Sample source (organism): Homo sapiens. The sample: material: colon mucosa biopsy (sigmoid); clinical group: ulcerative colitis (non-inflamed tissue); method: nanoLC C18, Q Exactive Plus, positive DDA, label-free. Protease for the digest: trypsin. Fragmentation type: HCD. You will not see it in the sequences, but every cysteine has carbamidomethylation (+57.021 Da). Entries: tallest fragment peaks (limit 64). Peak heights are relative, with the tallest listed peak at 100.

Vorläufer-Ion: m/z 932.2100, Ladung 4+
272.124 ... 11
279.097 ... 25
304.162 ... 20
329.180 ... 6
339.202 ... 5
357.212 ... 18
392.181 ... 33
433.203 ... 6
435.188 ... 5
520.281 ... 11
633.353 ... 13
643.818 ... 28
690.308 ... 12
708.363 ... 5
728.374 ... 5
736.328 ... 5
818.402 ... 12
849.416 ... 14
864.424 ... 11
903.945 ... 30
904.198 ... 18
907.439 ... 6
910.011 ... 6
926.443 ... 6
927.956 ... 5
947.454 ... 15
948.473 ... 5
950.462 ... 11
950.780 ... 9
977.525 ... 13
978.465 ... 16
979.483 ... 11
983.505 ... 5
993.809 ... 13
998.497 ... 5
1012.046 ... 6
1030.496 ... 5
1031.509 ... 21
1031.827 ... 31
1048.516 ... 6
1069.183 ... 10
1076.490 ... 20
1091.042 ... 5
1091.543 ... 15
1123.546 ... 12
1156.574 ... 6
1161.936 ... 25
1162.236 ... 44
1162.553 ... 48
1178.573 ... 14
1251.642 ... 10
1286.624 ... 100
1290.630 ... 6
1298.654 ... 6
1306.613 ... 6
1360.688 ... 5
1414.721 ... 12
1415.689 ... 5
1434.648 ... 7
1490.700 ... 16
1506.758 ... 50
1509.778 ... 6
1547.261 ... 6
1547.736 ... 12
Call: IKDYLLMEEEFIRN[Deamidated]QEQMKPLEEKQEEER
Estimated confidence: 50%
Also possible: IKDYLLMEEEFIRNQ[Deamidated]EQMKPLEEKQEEER - 25%; IKDYLLMEEEFIRNQEQ[Deamidated]MKPLEEKQEEER - 20%
Neutral mass: 3724.811 Da
Assignments, taking the likeliest candidate: {"int(DY)": 279.097, "y2": 304.162, "b3-H2O": 339.202, "b3": 357.212, "int(DYL)": 392.181, "y3": 433.203, "b4": 520.281, "b5": 633.353, "y10 2+": 643.818, "y5": 690.308, "y6": 818.402, "y20 3+": 864.424, "y28 4+": 903.945, "y28 4+ M+1": 904.198, "y21 3+": 907.439, "p-NH3 4+": 927.956, "y7": 947.454, "y22 3+": 950.462, "y24 3+": 1031.827, "y8": 1076.490, "b17 2+": 1091.042, "b18 2+": 1156.574, "y27 3+": 1162.236, "y10": 1286.624, "y11": 1414.721, "y23 2+": 1490.700, "b12-H2O": 1506.758, "b24-H2O 2+": 1509.778, "y24 2+": 1547.261}